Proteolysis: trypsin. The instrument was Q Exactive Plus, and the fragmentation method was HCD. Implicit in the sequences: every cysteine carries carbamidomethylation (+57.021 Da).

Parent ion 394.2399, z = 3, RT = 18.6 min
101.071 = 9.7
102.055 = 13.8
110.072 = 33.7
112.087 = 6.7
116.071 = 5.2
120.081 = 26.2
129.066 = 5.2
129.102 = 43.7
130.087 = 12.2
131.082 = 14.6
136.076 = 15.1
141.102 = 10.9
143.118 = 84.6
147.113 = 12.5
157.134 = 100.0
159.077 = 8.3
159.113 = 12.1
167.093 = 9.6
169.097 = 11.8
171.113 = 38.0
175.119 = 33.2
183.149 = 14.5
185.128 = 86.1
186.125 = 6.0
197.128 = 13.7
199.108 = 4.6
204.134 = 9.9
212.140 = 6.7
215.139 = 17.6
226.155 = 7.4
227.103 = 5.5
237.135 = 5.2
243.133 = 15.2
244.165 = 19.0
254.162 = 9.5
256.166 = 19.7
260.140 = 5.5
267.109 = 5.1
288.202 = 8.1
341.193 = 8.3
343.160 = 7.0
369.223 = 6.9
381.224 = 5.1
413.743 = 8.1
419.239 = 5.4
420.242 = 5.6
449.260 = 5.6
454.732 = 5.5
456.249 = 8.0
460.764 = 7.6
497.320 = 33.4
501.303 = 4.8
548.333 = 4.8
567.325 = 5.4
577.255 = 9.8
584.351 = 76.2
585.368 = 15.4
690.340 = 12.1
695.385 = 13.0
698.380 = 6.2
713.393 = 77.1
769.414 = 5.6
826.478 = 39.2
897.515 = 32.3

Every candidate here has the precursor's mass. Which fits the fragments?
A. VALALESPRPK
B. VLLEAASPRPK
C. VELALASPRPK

Answer: A (VALALESPRPK).

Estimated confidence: 99%
Fragment annotation:
- 102.055: imm(E)
- 112.087: imm(R-NH3)
- 129.102: y1-H2O
- 130.087: y1-NH3
- 143.118: a2
- 147.113: y1
- 171.113: b2
- 226.155: y2-H2O
- 244.165: y2
- 256.166: internal ALA
- 341.193: internal SPR
- 413.743: y7^2
- 449.260: y8^2
- 460.764: b9-NH3^2
- 497.320: y4
- 567.325: y5-NH3
- 584.351: y5
- 695.385: y6-H2O
- 713.393: y6
- 826.478: y7
- 897.515: y8